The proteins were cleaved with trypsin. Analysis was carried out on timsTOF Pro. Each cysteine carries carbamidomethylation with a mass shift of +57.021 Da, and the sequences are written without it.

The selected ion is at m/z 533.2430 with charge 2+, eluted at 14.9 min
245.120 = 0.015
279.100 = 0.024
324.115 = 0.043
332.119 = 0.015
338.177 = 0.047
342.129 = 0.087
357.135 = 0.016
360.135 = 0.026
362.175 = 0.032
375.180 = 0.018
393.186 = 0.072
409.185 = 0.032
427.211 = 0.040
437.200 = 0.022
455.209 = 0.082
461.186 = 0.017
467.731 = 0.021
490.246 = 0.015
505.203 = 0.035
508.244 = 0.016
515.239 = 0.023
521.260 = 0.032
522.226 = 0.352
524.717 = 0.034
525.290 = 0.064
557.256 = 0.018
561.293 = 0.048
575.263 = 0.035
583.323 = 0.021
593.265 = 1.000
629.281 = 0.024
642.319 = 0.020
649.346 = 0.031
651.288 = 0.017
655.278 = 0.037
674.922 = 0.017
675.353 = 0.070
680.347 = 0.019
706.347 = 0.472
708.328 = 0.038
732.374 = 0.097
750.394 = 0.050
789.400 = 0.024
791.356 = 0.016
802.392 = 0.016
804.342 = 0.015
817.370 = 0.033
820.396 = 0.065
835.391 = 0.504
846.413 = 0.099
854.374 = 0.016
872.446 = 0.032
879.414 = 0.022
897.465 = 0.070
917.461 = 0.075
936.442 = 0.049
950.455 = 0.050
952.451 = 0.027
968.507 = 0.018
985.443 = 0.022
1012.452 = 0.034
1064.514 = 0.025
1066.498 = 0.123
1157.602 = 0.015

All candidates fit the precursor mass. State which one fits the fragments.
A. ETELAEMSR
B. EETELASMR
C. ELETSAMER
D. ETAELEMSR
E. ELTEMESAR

Result: A, ETELAEMSR. b and y ions matched to peaks: 8 for A, 4 for B, 2 for C, 5 for D and 2 for E.

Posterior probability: 99%
Assigned peaks: {"393.186": "y3", "522.226": "y4", "593.265": "y5", "706.347": "y6", "835.391": "y7", "936.442": "y8", "360.135": "b3", "804.342": "b7", "245.120": "y2-NH3", "375.180": "y3-H2O", "505.203": "y4-NH3", "575.263": "y5-H2O", "817.370": "y7-H2O", "409.185": "y7-H2O^2+", "342.129": "b3-H2O", "455.209": "b4-H2O", "655.278": "b6-H2O"}